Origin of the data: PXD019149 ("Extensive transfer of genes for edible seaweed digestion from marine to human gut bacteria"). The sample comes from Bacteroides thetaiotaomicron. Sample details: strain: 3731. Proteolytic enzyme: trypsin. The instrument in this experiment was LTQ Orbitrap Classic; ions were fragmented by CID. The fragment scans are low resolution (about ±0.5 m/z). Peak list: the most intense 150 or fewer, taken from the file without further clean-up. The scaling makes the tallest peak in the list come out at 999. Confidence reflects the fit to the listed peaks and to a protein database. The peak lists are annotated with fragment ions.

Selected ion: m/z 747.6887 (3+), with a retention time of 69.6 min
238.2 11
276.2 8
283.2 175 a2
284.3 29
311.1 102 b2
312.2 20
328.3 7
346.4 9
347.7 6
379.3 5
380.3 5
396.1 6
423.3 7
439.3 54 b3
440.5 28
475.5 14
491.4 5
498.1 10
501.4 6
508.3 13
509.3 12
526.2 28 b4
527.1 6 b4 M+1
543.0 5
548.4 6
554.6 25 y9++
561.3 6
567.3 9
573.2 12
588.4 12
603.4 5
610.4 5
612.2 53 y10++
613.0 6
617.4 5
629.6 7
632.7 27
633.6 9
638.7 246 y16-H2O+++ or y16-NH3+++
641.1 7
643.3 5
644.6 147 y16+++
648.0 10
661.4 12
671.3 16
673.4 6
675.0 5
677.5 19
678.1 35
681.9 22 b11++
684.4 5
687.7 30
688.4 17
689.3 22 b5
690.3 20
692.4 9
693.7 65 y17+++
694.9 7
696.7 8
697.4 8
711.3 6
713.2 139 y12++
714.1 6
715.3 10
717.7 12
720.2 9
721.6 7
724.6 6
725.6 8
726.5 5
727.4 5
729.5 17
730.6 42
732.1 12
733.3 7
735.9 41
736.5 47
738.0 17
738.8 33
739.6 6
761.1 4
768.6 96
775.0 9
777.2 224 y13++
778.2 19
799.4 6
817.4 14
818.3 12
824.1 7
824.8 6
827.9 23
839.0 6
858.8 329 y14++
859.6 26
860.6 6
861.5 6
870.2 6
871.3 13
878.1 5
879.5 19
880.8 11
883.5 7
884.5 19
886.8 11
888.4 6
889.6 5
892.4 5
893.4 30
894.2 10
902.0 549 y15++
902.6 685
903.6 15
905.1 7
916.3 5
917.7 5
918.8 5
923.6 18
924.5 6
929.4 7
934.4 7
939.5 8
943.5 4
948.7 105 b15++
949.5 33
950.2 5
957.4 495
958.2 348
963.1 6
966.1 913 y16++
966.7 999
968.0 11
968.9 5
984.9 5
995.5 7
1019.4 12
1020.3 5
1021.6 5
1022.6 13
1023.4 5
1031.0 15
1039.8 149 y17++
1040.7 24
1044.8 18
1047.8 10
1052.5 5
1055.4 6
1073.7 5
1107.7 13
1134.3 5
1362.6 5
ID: YFQSYQAMDIDKYIEQAK
P(correct): 0.99
Modified residues: none | Calculated mass: 2240.0460 Da | Observed mass: 2240.044 Da